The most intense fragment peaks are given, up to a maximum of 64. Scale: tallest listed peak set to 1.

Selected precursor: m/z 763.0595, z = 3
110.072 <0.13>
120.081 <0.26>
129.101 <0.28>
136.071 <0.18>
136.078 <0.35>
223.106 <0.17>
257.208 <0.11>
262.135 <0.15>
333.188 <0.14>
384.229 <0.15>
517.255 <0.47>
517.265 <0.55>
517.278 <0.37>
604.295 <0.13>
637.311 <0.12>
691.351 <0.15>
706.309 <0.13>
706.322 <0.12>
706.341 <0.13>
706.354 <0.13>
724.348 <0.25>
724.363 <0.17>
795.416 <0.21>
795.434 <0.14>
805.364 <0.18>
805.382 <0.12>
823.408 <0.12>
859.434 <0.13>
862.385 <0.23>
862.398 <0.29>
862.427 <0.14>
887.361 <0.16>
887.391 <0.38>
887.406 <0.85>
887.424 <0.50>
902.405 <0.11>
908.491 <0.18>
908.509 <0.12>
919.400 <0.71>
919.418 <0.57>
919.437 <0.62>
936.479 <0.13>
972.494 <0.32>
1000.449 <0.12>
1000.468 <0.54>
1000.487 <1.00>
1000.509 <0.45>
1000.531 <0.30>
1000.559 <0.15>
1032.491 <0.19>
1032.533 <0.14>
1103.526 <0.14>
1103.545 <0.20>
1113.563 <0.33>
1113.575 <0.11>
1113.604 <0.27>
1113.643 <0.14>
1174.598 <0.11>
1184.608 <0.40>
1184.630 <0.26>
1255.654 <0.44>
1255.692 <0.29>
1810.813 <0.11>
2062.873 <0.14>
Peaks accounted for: imm Y at 136.078 | y2 at 262.135 | int(PSAK) at 384.229 | y5 at 517.265 | y6 at 604.295 | b5 at 637.311 | b6-H2O at 706.341 | b6 at 724.348 | y8 at 805.364 | b7-CH4SO at 823.408 | y9 at 862.385 | b7 at 887.406 | y10-NH3 at 902.405 | y10 at 919.418 | b8-CH4SO at 936.479 | a8 at 972.494 | b8 at 1000.487 | y11 at 1032.491 | y12 at 1103.526 | b9 at 1113.575 | y13 at 1174.598 | b10 at 1184.608 | b11 at 1255.654
Assignment: M(ox)RYVASYLLAALGGNSSPSAKD, probability 99%
PTMs: oxidation on M1; Elemental formula: C99H159N27O33S; Calculated monoisotopic mass: 2286.1314 Da; Error: +11.0 ppm; Backbone bonds with an ion: 13 of 21; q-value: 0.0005; Order taken from the database: M1-A5, N15-S16, P18-A20, K21-D22

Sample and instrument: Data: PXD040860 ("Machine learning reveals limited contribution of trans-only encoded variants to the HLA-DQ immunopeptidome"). Biological source: Homo sapiens. The sample: run type: fraction series; strain: IHW09090; material: HLA-homozygous B lymphoblastoid cells; medium: RPMI with 15% fetal bovine serum and sodium pyruvate; extract: HLA-DQ-bound peptides (SPVL3 antibody affinity eluate); fraction: RP-HPLC fraction 25. A protease was not used on the sample before the peptides were measured. MS used: TripleTOF 5600.